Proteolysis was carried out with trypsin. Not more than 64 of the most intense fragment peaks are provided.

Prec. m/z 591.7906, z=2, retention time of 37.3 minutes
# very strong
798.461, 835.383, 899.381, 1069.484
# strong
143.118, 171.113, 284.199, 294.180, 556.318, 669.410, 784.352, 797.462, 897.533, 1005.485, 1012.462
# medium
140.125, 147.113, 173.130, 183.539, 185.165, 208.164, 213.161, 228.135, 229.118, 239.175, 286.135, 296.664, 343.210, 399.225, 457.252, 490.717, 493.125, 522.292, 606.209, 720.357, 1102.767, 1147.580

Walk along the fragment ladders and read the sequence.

The 2+ precursor ion, m/z 591.7906, has neutral mass 1181.567 Da.

y ions read from the C-terminal end; the starting point is water plus a proton (19.018):
y1 147.113: +128.095 = K
y2 294.180: +147.067 = F
y4 522.292: +228.112 = a gap, perhaps D + L/I, or E + V, or M + P
y6 784.352: +262.060 = a gap, perhaps D + M(+15.99)
y7 899.381: +115.029 = D
y8 1012.462: +113.081 = L/I
y9 1069.484: +57.022 = G
Last y -> MH+ (whole peptide): 113.09 = L/I

b series, N-terminal end first, starting from the mass of a proton (1.007):
b2 171.113: +170.106 = a gap, perhaps A + V, or G + L/I
b3 284.199: +113.086 = L/I
b4 399.225: +115.026 = D

Reading, N- to C-terminus: LGLD<gap 262.060><gap 228.112>FK (unresolved stretches are given as masses). Each L may be isoleucine.

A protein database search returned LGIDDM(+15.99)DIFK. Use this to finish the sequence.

The gap of 262.060 is DM(+15.99), calculated 262.062.
The gap of 228.112 is DI, calculated 228.111.
Total: 1181.564 Da calculated, 1181.567 Da from the precursor.

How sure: 0.99
Labelled peaks:
mz,ion
147.113,y1
294.180,y2
522.292,y4
784.352,y6
899.381,y7
1012.462,y8
1069.484,y9
171.113,b2
284.199,b3
399.225,b4
720.357,y6-CH4SO
835.383,y7-CH4SO
1005.485,y9-CH4SO
143.118,a2
229.118,int ID
493.125,int DDM(+15.99)D